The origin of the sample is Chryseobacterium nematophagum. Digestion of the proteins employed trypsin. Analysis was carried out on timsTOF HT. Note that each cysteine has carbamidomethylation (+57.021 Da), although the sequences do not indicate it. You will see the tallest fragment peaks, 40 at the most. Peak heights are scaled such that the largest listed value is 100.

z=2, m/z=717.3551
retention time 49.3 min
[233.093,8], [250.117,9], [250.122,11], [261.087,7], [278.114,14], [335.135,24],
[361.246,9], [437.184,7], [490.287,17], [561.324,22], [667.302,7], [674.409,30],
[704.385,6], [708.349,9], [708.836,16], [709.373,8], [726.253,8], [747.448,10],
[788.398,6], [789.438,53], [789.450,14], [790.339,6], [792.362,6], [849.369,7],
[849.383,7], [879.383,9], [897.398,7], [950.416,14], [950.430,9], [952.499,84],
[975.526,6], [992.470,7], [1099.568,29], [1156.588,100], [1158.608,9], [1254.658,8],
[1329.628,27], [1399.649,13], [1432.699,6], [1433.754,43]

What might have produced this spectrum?
NYGFYDLAETIK
Est. probability: 99%
Runners-up: nothing close

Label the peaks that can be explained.
a2 (250.117) | b2-NH3 (261.087) | b2 (278.114) | b3 (335.135) | y3 (361.246) | y4 (490.287) | y5 (561.324) | y6 (674.409) | parent-H2O²⁺ (708.349) | parent-NH3²⁺ (708.836) | y7 (789.438) | y8 (952.499) | y9 (1099.568) | y10 (1156.588)

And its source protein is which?
Trehalase (D1632_16385, A0A3M7L5B2), residues 428 to 439.

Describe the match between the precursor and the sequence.
Using the theoretical m/z of 717.3510, one obtains an error of +5.7 ppm.

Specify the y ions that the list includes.
y3, y4, y5, y6, y7, y8, y9 and y10.